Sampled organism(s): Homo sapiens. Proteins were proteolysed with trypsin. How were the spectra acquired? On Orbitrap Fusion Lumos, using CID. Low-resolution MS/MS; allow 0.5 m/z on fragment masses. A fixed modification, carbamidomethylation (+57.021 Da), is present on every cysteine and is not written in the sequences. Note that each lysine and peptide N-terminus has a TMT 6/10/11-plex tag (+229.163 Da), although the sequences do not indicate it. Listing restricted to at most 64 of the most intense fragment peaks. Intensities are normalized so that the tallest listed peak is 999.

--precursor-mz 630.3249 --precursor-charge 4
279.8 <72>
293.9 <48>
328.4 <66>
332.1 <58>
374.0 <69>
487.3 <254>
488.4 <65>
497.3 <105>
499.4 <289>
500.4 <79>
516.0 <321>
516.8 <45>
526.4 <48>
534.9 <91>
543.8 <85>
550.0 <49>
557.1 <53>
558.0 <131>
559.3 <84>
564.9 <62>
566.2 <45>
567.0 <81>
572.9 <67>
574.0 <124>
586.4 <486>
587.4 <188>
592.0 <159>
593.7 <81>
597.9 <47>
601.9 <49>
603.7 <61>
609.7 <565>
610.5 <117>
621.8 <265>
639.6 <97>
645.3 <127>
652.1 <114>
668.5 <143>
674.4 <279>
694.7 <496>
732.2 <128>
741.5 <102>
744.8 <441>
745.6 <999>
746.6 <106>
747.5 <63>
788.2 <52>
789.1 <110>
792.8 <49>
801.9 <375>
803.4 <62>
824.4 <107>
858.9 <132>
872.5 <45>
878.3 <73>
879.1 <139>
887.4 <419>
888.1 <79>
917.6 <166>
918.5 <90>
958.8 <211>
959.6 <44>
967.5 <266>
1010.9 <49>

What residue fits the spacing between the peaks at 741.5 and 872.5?
The gap equals 131.0 and corresponds to methionine (M), which has a residue mass of 131.0.

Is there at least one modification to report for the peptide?
No, none to report.

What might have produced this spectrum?
QEVCGNLTLQHHMLEPVQR
Posterior probability: 0.95

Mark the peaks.
b2: 487.3
b2 isotope: 488.4
y12 3+: 497.3
y4: 499.4
y4 isotope: 500.4
b7 2+: 516.0
y13 3+: 534.9
y9 2+: 574.0
b3: 586.4
b3 isotope: 587.4
y15 3+: 592.0
y16 3+: 645.3
b15 3+: 674.4
y11 2+: 694.7
y6: 741.5
y12 2+: 744.8
y13 2+: 801.9
b5: 803.4
b12 2+: 824.4
y14 2+: 858.9
y7: 872.5
y15 2+: 887.4
b6: 917.6
b6 isotope: 918.5

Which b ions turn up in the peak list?
b2, b3, b5, b6, b7, b12 and b15.